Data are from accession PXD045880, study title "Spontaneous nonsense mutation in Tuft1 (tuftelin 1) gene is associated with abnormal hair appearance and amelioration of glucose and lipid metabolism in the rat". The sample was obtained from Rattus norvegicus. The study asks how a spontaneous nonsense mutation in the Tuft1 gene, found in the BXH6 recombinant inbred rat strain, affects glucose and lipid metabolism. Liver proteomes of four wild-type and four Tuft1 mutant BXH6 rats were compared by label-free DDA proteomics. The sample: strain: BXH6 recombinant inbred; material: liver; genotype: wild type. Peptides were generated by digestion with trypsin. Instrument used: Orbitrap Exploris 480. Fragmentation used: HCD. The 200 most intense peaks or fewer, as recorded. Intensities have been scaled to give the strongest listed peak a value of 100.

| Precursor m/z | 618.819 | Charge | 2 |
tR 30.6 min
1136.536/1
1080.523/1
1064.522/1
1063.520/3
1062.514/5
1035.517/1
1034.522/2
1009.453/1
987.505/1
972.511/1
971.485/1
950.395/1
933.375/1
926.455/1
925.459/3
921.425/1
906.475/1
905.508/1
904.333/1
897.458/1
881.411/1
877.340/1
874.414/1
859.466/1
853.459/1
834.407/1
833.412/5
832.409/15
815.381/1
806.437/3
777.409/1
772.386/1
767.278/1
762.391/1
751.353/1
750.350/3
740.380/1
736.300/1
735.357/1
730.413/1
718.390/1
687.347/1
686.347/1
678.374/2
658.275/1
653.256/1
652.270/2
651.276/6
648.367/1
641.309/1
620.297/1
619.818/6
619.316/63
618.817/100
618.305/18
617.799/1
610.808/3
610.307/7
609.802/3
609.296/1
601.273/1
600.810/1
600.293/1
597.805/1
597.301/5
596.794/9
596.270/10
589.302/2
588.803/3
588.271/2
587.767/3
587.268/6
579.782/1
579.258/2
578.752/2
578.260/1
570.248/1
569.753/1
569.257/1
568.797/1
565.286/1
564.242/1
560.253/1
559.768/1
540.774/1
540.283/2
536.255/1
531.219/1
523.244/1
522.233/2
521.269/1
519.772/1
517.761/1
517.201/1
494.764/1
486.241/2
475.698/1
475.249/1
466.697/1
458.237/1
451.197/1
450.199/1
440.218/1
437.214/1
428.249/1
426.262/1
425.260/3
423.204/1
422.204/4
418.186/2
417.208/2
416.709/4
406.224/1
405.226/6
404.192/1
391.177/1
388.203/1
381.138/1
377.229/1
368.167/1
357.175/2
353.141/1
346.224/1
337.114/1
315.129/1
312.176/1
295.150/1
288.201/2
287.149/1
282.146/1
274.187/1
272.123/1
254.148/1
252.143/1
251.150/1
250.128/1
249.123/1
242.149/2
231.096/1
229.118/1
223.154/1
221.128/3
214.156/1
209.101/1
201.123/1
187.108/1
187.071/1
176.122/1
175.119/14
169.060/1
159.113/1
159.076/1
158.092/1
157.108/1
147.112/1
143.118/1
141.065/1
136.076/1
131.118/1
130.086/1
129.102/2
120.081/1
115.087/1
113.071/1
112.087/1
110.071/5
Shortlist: {"TFRPPYYHR": "99%"}
Formula: C59H81N17O13
Calculated monoisotopic mass: 1235.6200 Da
Share of listed intensity explained: 61%
Bonds covered: 6 of 8
Source protein: Homogentisate 1,2-dioxygenase (Hgd, A6IR88)
Protein positions: 328-336
Fragment assignments: 175.12: y1; 312.18: y2; 735.36: y5; 832.41: y6; 416.71: y6++; 494.76: y7++; 249.12: b2; 405.23: b3; 762.39: b6; 925.46: b7; 1062.51: b8; 157.11: y1-H2O; 158.09: y1-NH3; 295.15: y2-NH3; 620.30: y4-H2O; 815.38: y6-NH3; 971.49: y7-NH3; 486.24: y7-NH3++; 523.24: b8-NH3++; 221.13: a2; 377.23: a3; 897.46: a7; 1034.52: a8; 610.31: p-NH3++; 618.82: p++; 110.07: Imm-H; 112.09: Imm-R-NH3; 120.08: Imm-F; 136.08: Imm-Y; 176.12: y1 M+1; 250.13: b2 M+1; 417.21: y6++ M+1; 610.81: p-NH3++ M+1; 619.32: p++ M+1; 619.82: p++ M+2; 833.41: y6 M+1; 926.46: b7 M+1; 1035.52: a8 M+1; 1063.52: b8 M+1; 1064.52: b8 M+2